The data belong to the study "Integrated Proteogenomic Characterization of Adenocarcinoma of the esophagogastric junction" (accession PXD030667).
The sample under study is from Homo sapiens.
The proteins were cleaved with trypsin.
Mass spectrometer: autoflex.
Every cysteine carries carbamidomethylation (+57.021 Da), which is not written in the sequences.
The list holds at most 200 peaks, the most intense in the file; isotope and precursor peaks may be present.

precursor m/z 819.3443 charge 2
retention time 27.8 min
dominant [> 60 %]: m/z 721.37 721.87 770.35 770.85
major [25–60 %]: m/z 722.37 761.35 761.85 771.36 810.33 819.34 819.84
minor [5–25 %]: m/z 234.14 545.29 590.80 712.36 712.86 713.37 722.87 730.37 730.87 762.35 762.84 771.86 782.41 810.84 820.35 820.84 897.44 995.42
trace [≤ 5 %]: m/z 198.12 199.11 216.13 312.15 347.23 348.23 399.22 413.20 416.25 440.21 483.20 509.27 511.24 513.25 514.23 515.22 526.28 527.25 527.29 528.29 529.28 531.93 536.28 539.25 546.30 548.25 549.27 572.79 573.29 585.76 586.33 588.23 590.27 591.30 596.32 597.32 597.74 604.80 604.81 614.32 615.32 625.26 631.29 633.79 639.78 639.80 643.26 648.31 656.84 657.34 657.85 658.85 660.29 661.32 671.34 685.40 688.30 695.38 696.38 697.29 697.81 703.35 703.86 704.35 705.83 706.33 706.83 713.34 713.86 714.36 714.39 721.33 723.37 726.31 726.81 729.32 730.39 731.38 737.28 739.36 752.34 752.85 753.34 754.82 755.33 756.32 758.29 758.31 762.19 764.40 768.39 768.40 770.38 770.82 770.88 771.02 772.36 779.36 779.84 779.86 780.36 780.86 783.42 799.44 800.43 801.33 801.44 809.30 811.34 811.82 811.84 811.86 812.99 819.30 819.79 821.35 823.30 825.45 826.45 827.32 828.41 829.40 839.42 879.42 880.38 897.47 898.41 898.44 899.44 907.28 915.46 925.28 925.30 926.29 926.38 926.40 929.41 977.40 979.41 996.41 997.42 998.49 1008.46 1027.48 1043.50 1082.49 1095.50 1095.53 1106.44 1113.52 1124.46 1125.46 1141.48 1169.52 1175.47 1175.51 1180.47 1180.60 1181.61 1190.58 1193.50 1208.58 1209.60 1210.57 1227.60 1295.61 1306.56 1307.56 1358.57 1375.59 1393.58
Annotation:
234.14 y2+ +SK
347.23 y3+ +L
514.23 y4+ +S[Phospho]
643.26 y5+ +E
758.29 y6+ +D
925.30 y7+ +S[Phospho]
1180.47 y9+ +RV
726.31 y12++ +ALS
754.82 y13++ +G
614.32 b6+
880.38 b8+ +VS[Phospho]
995.42 b9+ +D
1124.46 b10+ +E
216.13 y2-H2O+
416.25 y4-H3PO4+
545.29 y5-H3PO4+
625.26 y5-H2O+
827.32 y7-H3PO4+
907.28 y7-H2O+
926.40 y8-H3PO4+
1082.49 y9-H3PO4+
1169.52 y10-H3PO4+
705.83 y13-H3PO4++
440.21 b5-H2O+
596.32 b6-H2O+
695.38 b7-H2O+
782.41 b8-H3PO4+
897.44 b9-H3PO4+
977.40 b9-H2O+
1106.44 b10-H2O+
1193.50 b11-H3PO4+
1306.56 b12-H3PO4+
1393.58 b13-H3PO4+
697.29 b13-H3PO4++
737.28 b13-H2O++
586.33 a6+
770.35 parent-H3PO4++
810.33 parent-H2O++
819.34 parent++
546.30 y5-H3PO4+ isotope
597.32 b6-H2O+ isotope
615.32 b6+ isotope
706.33 y13-H3PO4++ isotope
706.83 y13-H3PO4++ 2nd isotope
726.81 y12++ isotope
755.33 y13++ isotope
770.85 parent-H3PO4++ isotope
771.36 parent-H3PO4++ 2nd isotope
771.86 parent-H3PO4++ 3rd isotope
783.42 b8-H3PO4+ isotope
810.84 parent-H2O++ isotope
811.34 parent-H2O++ 2nd isotope
811.84 parent-H2O++ 3rd isotope
819.84 parent++ isotope
820.35 parent++ 2nd isotope
820.84 parent++ 3rd isotope
898.44 b9-H3PO4+ isotope
899.44 b9-H3PO4+ 2nd isotope
996.41 b9+ isotope
997.42 b9+ 2nd isotope
1125.46 b10+ isotope
1307.56 b12-H3PO4+ isotope
Suggested sequence: EGALSRVS[Phospho]DES[Phospho]LSK (0.95)
Mods: phosphorylation on S8 and phosphorylation on S11 | Monoisotopic mass: 1636.6747 Da | Precursor mass error: -0.4 ppm | Matched intensity: 48% | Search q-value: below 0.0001 | Taxon: Homo sapiens